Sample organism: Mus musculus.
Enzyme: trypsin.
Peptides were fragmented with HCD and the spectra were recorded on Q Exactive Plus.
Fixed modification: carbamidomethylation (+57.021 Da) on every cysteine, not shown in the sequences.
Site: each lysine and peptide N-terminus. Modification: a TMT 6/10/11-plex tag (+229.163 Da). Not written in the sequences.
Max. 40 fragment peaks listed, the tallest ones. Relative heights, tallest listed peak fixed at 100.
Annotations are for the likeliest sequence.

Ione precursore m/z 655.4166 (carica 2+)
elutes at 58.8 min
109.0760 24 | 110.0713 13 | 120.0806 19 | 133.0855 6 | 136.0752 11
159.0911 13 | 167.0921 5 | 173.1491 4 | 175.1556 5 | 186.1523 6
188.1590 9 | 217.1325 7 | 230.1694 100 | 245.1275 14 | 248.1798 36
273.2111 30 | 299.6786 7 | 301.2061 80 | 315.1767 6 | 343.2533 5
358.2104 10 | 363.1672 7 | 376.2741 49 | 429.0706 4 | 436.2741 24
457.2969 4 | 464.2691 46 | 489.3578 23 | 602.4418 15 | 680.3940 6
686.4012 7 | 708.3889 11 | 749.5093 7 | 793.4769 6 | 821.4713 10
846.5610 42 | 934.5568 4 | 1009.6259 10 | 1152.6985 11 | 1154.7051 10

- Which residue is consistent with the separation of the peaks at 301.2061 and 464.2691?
  The residue matching the gap of 163.0630 is tyrosine (Y), residue mass 163.0633.

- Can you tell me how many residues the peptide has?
  It has 7 residues.

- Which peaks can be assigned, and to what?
  376.2741 y1 +K, 489.3578 y2 +L, 602.4418 y3 +L, 749.5093 y4 +F, 846.5610 y5 +P, 1009.6259 y6 +Y, 301.2061 b1 +A, 464.2691 b2 +Y, 708.3889 b4 +PF, 821.4713 b5 +L, 934.5568 b6 +L, 273.2111 a1, 436.2741 a2, 680.3940 a4, 793.4769 a5, 217.1325 internal-PF-CO, 245.1275 internal-PF, 358.2104 internal-PFL, 120.0806 immonium F, 136.0752 immonium Y, 230.1694 cleaved tag

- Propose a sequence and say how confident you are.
  AYPFLLK
Est. probability: 99%